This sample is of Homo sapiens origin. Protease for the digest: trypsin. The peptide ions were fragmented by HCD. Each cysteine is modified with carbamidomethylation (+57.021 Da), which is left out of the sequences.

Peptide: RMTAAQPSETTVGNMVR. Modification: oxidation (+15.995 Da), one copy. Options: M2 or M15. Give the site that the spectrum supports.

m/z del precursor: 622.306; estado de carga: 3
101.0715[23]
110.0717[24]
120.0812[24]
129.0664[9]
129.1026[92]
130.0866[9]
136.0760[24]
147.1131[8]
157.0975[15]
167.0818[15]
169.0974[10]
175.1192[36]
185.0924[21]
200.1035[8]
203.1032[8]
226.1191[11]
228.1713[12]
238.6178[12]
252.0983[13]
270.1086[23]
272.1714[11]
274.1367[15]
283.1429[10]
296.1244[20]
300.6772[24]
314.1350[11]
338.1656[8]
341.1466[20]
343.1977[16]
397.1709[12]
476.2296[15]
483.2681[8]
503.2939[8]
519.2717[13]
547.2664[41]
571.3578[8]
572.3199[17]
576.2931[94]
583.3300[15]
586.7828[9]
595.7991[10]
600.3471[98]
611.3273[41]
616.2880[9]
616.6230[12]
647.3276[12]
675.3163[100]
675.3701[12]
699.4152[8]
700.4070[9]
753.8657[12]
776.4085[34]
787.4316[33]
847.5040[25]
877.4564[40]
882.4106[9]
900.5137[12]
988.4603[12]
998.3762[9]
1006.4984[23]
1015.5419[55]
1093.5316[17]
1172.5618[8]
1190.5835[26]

b5 at 547.2664, y5 at 576.2931 and y8 at 877.4564 will fit M2 but will not fit M15. The position is M2, as in RM[Oxidation]TAAQPSETTVGNMVR.

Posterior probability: 99%
Matched peaks: 175.1192: y1, 519.2717: y4, 576.2931: y5, 776.4085: y7, 877.4564: y8, 1006.4984: y9, 1093.5316: y10, 1190.5835: y11, 595.7991: y11++, 476.2296: b4, 238.6178: b4++, 547.2664: b5, 274.1367: b5++, 338.1656: b6++, 988.4603: b9, 483.2681: b5-CH4SO, 611.3273: b6-CH4SO, 296.1244: internal PSE-H2O, 314.1350: internal PSE, 101.0715: immonium Q